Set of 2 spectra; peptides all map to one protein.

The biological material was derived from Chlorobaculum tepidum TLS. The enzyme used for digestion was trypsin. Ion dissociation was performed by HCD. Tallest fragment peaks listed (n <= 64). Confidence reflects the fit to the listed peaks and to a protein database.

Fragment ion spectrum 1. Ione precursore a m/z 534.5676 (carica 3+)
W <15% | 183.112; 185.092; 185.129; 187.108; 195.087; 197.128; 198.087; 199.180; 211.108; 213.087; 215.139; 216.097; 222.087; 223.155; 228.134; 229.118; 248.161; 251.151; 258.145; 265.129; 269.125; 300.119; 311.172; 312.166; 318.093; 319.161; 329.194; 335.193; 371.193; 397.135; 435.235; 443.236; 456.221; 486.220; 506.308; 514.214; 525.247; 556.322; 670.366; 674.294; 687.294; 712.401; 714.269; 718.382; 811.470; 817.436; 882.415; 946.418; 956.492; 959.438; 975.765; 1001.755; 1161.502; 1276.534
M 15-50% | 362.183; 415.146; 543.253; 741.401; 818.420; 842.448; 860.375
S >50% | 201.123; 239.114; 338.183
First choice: DIPDSDVWMSHGDK (99%)
Identified fragments: 319.161 (y3 +GDK), 456.221 (y4 +H), 543.253 (y5 +S), 674.294 (y6 +M), 860.375 (y7 +W), 959.438 (y8 +V), 1161.502 (y10 +SD), 1276.534 (y11 +D), 687.294 (y12^2 +P), 229.118 (b2 +DI), 525.247 (y5-H2O), 211.108 (b2-H2O), 201.123 (a2), 300.119 (internal PDS), 318.093 (internal DSD), 415.146 (internal PDSD), 514.214 (internal PDSDV)

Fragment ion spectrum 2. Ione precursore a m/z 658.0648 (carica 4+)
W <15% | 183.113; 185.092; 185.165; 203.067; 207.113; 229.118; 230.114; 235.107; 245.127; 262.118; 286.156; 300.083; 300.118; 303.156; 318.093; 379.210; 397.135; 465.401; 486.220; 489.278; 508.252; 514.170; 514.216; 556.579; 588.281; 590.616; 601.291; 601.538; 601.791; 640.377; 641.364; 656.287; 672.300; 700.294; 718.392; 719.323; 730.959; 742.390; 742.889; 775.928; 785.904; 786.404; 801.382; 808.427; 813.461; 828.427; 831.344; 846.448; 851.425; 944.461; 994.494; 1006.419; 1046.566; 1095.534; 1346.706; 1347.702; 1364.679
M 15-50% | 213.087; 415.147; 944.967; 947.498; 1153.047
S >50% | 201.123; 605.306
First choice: DIPDSDVWMSHGDKVTQLPEGFR (99%)
Identified fragments: 379.210 (y3 +GFR), 508.252 (y4 +E), 605.306 (y5 +P), 303.156 (y5^2), 718.392 (y6 +L), 846.448 (y7 +Q), 947.498 (y8 +T), 1046.566 (y9 +V), 1346.706 (y12 +GDK), 742.390 (y13^2 +H), 785.904 (y14^2 +S), 851.425 (y15^2 +M), 944.461 (y16^2 +W), 229.118 (b2 +DI), 588.281 (y5-NH3), 201.123 (a2), 185.092 (internal PD-CO), 203.067 (internal DS), 213.087 (internal PD), 230.114 (internal TQ), 286.156 (internal VW), 300.083 (internal DSD-H2O), 300.118 (internal PDS), 318.093 (internal DSD), 415.147 (internal PDSD), 514.216 (internal PDSDV), 700.294 (internal PDSDVW), 742.889 (y13^2 13C), 786.404 (y14^2 13C), 1347.702 (y12 13C)

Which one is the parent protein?
GMP synthase [glutamine-hydrolyzing] (guaA, Q8KFZ5).

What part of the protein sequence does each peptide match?
DIPDSDVWMSHGDK (125-138), DIPDSDVWMSHGDKVTQLPEGFR (125-147).

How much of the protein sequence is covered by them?
The protein has 516 residues and they cover 23 of them (4%).